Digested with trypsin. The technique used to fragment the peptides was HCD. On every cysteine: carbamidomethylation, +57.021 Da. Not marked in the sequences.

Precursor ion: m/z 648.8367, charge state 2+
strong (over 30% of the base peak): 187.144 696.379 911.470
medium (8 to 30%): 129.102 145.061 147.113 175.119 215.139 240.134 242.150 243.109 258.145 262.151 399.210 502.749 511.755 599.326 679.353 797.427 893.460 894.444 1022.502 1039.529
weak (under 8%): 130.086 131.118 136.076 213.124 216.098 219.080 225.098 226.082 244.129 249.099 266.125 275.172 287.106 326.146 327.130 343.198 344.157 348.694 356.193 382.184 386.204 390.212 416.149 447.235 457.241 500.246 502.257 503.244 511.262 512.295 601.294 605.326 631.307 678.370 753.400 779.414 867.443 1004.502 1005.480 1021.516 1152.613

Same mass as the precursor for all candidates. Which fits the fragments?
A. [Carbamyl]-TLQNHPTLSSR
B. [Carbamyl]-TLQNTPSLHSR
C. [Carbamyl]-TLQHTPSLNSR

Choose B, [Carbamyl]-TLQNTPSLHSR. Matched b and y ions: 11 for A, 16 for B and 8 for C.

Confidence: 0.99
Matched peaks: 145.061: b1, 175.119: y1, 216.098: internal NT, 225.098: internal HS, 240.134: b2-H2O, 242.150: internal LQ, 243.109: internal QN, 258.145: b2, 262.151: y2, 326.146: internal QNT-H2O, 344.157: internal QNT, 348.694: y6++, 356.193: internal LQN, 382.184: y3-NH3, 386.204: b3, 390.212: y7-H2O++, 399.210: y3, 447.235: y8-H2O++, 457.241: internal LQNT, 500.246: b4, 511.262: y9-H2O++, 511.755: y9-NH3++, 512.295: y4, 599.326: y5, 601.294: b5, 678.370: y6-H2O, 679.353: y6-NH3, 696.379: y6, 779.414: y7-H2O, 797.427: y7, 893.460: y8-H2O, 894.444: y8-NH3, 911.470: y8, 1021.516: y9-H2O, 1022.502: y9-NH3, 1039.529: y9, 1152.613: y10